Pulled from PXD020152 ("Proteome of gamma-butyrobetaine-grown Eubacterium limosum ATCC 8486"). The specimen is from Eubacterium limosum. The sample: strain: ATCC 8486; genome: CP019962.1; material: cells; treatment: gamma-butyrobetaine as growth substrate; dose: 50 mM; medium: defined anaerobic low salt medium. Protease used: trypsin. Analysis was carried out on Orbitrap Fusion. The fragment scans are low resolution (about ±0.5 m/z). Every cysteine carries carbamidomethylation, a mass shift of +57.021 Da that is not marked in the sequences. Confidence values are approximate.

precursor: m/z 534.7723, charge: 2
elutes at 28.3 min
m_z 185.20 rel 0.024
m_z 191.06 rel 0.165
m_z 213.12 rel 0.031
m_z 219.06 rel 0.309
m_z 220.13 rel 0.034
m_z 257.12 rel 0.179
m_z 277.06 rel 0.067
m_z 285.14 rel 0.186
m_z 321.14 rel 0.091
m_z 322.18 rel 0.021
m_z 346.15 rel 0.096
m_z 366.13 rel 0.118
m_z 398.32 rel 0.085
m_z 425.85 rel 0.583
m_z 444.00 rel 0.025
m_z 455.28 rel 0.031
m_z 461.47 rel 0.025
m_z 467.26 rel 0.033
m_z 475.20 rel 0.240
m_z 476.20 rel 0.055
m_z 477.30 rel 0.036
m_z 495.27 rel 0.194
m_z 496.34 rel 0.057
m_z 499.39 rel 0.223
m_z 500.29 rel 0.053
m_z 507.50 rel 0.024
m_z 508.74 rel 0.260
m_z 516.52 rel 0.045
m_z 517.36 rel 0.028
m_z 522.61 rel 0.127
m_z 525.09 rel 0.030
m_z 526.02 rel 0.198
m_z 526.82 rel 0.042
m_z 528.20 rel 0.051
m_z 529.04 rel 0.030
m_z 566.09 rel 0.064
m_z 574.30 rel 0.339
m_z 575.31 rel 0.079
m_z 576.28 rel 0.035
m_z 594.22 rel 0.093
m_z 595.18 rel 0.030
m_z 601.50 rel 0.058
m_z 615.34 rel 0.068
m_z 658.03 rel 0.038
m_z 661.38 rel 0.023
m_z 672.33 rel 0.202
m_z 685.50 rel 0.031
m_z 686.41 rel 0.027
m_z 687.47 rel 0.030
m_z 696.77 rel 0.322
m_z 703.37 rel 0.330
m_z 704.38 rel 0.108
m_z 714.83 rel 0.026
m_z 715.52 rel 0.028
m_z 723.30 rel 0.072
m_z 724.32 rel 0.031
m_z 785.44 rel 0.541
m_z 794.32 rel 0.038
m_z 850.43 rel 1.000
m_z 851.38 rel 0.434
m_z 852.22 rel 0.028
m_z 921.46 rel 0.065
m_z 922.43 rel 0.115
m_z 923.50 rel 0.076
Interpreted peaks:
191.06: a_2
219.06: b_2
257.12: y_2-H2O
346.15: y_3
366.13: b_3
425.85: y_7++
475.20: y_4
476.20: y_4 M+1
495.27: b_4
496.34: b_4 M+1
526.02: p-H2O++
574.30: y_5
575.31: y_5 M+1
594.22: b_5
595.18: b_5 M+1
703.37: y_6
704.38: y_6 M+1
723.30: b_6
724.32: b_6 M+1
794.32: b_7
850.43: y_7
851.38: y_7 M+1
921.46: y_8
922.43: b_8
923.50: b_8 M+1
Best hit: FAFEVEAQK (near certain, 99%)
Elemental formula: C50H73N11O15; Calculated monoisotopic mass: 1067.5288 Da; Precursor error: +1.2 ppm; Intensity explained: 62%; Bonds covered: 8 of 8; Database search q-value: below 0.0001